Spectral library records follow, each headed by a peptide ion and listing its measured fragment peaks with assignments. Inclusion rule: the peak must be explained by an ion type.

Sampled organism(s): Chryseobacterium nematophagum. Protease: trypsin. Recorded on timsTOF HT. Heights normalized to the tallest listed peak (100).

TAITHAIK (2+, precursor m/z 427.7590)
268.168,10.9 b3-18
286.176,9.5 b3
322.187,7.4 int(HAI)
331.233,26.5 y3
468.292,16.1 y4
506.274,7.0 b5-18
569.340,100.0 y5
577.313,8.4 b6-18
682.428,81.2 y6
690.392,9.3 b7-18
753.464,87.7 y7
Confidence: very strong, 99%